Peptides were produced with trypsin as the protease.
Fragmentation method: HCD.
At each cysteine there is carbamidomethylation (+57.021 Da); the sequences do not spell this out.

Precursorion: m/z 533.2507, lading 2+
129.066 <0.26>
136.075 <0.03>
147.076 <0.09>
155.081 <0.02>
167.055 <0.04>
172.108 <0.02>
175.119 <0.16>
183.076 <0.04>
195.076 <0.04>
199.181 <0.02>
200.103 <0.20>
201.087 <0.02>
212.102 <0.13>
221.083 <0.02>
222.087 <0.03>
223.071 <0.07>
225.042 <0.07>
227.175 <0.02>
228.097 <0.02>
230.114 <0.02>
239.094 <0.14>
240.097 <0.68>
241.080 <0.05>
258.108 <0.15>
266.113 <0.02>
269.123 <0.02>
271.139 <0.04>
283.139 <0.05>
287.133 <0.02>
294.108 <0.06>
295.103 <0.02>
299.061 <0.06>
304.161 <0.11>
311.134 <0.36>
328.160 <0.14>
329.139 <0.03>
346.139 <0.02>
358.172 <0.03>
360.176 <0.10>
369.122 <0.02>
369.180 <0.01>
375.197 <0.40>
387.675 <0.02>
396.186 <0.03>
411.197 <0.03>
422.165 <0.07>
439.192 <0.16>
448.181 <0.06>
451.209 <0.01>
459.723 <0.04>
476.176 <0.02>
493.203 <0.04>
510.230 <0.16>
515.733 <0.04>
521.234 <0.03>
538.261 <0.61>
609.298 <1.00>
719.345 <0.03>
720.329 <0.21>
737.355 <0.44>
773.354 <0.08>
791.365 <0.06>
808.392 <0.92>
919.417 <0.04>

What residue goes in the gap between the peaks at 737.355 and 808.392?
gap=71.037; residue=alanine (A); residue mass=71.037

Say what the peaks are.
175.12 [y1 +R], 304.16 [y2 +E], 375.20 [y3 +A], 538.26 [y4 +Y], 609.30 [y5 +A], 737.36 [y6 +Q], 369.18 [y6²⁺], 808.39 [y7 +A], 258.11 [b2 +EQ], 287.13 [y2-NH3], 358.17 [y3-NH3], 521.23 [y4-NH3], 719.35 [y6-H2O], 720.33 [y6-NH3], 360.18 [y6-H2O²⁺], 791.37 [y7-NH3], 396.19 [y7-NH3²⁺], 919.42 [y8-NH3], 459.72 [y8-H2O²⁺], 240.10 [b2-H2O], 241.08 [b2-NH3], 311.13 [b3-H2O], 439.19 [b4-H2O], 510.23 [b5-H2O], 230.11 [a2], 172.11 [int QA-CO], 183.08 [int AE-H2O], 200.10 [int QA], 201.09 [int AE], 271.14 [int AQA], 328.16 [int QAQ], 136.08 [imm. Y]

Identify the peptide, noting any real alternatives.
EQAQAYAER - secure, 99%

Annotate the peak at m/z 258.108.
You are looking at b2 at m/z 258.108, which corresponds to the first 2 residues (EQ), charge 1+.

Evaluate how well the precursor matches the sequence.
theoretical_mz=533.2516; error=-1.7 ppm.

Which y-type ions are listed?
y1, y2, y3, y4, y5, y6 and y7.